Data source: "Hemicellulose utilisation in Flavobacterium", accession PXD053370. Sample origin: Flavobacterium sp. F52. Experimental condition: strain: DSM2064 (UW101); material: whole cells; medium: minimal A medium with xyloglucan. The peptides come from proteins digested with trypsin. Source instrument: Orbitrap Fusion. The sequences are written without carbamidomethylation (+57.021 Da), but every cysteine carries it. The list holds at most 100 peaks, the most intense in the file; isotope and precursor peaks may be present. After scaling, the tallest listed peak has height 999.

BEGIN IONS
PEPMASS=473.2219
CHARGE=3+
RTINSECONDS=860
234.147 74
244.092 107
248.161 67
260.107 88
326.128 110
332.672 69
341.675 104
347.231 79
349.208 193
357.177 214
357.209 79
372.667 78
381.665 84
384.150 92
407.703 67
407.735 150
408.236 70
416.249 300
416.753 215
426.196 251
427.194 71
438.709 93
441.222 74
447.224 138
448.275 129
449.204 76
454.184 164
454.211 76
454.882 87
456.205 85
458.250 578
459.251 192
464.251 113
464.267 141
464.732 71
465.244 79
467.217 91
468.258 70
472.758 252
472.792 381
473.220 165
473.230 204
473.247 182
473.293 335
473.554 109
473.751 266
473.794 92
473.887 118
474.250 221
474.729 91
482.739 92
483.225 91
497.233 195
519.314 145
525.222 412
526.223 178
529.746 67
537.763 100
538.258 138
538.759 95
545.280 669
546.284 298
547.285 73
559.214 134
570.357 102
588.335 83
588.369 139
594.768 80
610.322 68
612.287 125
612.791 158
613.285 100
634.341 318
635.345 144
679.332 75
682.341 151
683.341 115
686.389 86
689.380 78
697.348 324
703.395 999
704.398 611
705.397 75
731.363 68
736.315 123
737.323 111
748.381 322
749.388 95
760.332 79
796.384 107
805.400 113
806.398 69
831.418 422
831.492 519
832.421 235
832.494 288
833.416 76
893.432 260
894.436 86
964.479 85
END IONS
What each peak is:
y(4)+ 545.280
y(3)+ 458.250
b(5)+ 525.222
y(4)+ isotope 546.284
y(7)+ 893.432
y(3)+ isotope 459.251
b(5)+ isotope 526.223
prec+++ 473.220
b(4)+ 454.184
y(10)++ isotope 612.791
y(5)+ 682.341
y(9)-NH3++ 538.258
y(7)++ 447.224
y(10)++ 612.287
b(7)+ 736.315
y(5)+ isotope 683.341
b(7)+ isotope 737.323
b(3)+ 326.128
y(6)+ 796.384
y(5)++ 341.675
y(9)-H2O++ 537.763
y(9)-NH3++ isotope 538.759
y(7)-NH3++ 438.709
y(8)++ 482.739
prec-H2O+++ 467.217
y(7)+ isotope 894.436
y(8)+ 964.479
y(11)+++ 454.211
y(3)-NH3+ 441.222
y(4)+ 2nd isotope 547.285
y(5)-H2O++ 332.672
Top candidate: GHMQAPNHSPWR
ID confidence: confident, 99%
Next best: none in contention
PTMs: none
Chemical formula: C61H88N22O16S
Calculated mass: 1416.6469 Da
Intensity explained: 31%